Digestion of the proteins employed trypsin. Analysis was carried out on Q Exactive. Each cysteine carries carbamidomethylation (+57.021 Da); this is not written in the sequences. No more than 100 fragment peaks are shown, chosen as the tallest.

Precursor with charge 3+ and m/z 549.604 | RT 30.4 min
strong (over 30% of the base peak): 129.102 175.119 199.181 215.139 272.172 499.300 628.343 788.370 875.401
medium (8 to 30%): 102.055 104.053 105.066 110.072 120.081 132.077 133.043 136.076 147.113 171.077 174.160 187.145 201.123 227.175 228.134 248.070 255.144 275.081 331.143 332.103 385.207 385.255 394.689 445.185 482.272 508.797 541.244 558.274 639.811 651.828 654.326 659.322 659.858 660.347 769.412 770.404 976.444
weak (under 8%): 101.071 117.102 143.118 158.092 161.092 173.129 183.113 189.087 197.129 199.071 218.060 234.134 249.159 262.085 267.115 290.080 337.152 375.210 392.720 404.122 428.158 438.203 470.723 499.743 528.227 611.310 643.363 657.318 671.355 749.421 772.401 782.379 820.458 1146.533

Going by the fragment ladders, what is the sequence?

The precursor, m/z 549.604 with charge state 3+, has neutral mass 1645.790 Da.

y series, reading in from the C-terminus, initial value water plus a proton (19.018):
y1 175.119: +156.101 = R
y2 272.172: +97.053 = P
y3 385.255: +113.083 = L/I
y4 499.300: +114.045 = N
y5 628.343: +129.043 = E
y6 788.370: +160.027 = C(+57.02)
y7 875.401: +87.031 = S
y8 976.444: +101.043 = T
Last y ion to MH+: 670.35 = an unread stretch

We read the b series from the N-terminus, starting from a proton (1.007):
b2 227.175: +226.168 = a gap consistent with L/I + L/I
b? 558.274: +331.099 = an unread stretch
b? 671.355: +113.081 = L/I
b? 772.401: +101.046 = T

These steps get as far as <gap 226.168><gap 331.099>LTSCENLPR, leaving the gaps open. I and L are not distinguished.

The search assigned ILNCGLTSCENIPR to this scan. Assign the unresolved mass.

226.168: IL, 226.168 by calculation
331.099: NC[Carbamidomethyl]G, 331.095 by calculation
Its calculated mass is 1645.792 Da, and the precursor gives 1645.790.

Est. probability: 99%
Matched peaks:
* 175.119 = y1
* 272.172 = y2
* 385.255 = y3
* 499.300 = y4
* 628.343 = y5
* 788.370 = y6
* 394.689 = y6^2
* 875.401 = y7
* 438.203 = y7^2
* 976.444 = y8
* 227.175 = b2
* 558.274 = b5
* 671.355 = b6
* 772.401 = b7
* 158.092 = y1-17
* 255.144 = y2-17
* 482.272 = y4-17
* 611.310 = y5-17
* 541.244 = b5-17
* 654.326 = b6-17
* 199.181 = a2
* 643.363 = a6
* 161.092 = internal TS-28
* 171.077 = internal TS-18
* 187.145 = internal LT-28
* 189.087 = internal TS
* 197.129 = internal LT-18
* 215.139 = internal LT
* 218.060 = internal CG
* 228.134 = internal LN
* 248.070 = internal SC
* 262.085 = internal CE-28
* 275.081 = internal NC
* 290.080 = internal CE
* 331.143 = internal CGL
* 332.103 = internal NCG
* 404.122 = internal CEN
* 445.185 = internal LNCG
* 102.055 = imm E
* 133.043 = imm C(cam)